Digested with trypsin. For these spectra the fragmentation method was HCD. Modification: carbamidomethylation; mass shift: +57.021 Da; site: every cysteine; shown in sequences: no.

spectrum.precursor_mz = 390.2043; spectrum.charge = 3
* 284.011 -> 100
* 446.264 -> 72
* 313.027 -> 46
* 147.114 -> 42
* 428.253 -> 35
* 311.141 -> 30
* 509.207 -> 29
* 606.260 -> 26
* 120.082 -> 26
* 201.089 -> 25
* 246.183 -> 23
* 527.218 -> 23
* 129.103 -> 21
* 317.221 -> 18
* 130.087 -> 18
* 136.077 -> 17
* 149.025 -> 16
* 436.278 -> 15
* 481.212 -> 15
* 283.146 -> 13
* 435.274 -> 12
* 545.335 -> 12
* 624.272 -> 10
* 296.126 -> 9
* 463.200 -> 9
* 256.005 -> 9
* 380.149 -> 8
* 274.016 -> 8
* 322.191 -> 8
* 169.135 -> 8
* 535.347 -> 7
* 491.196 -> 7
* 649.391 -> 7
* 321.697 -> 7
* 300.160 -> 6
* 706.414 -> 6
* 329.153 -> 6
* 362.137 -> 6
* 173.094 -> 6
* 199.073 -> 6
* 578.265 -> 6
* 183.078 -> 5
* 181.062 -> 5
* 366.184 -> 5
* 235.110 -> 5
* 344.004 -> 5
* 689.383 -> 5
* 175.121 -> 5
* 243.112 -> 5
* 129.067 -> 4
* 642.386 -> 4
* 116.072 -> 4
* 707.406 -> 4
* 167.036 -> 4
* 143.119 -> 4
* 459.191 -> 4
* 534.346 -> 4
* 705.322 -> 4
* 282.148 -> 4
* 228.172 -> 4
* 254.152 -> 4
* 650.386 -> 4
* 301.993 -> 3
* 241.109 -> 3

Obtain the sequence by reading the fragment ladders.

For precursor m/z 390.2043 and charge 3+: neutral mass 1167.591 Da.

The y-ion series, read from the C-terminus, with a start of 19.018 (water plus a proton):
y1 147.114: +128.096 = K
y2 246.183: +99.069 = V
y3 317.221: +71.038 = A
y4 446.264: +129.043 = E
y5 545.335: +99.071 = V
y6 642.386: +97.051 = P
From the last y ion to the intact peptide (MH+): 526.21 = an unresolved gap

We read the b series from the N-terminus, starting from a proton (1.007):
b2 311.141: +310.134 = a gap that could be F + Y
b4 527.218: +216.077 = a gap that could be D + T, or E + S
b5 624.272: +97.054 = P

These singly charged ions give only part of the sequence: (310.134 Da)(216.077 Da)PVEAVK.

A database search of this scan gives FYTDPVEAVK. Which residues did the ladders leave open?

- FY: calculated 310.132, observed 310.134
- TD: calculated 216.075, observed 216.077
The peptide's calculated mass is 1167.581 Da.

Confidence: 99%
Fragment annotation: 446.264 [y4], 147.114 [y1], 428.253 [y4-18], 311.141 [b2], 509.207 [b4-18], 606.260 [b5-18], 120.082 [imm. F], 201.089 [EA internal], 246.183 [y2], 527.218 [b4], 129.103 [y1-18], 317.221 [y3], 130.087 [y1-17], 136.077 [imm. Y], 283.146 [a2], 545.335 [y5], 624.272 [b5], 380.149 [YTD internal], 321.697 [y6(2+)], 300.160 [VEA internal], 362.137 [YTD-18 internal], 173.094 [EA-28 internal], 183.078 [EA-18 internal], 642.386 [y6], 282.148 [VEA-18 internal], 228.172 [y2-18]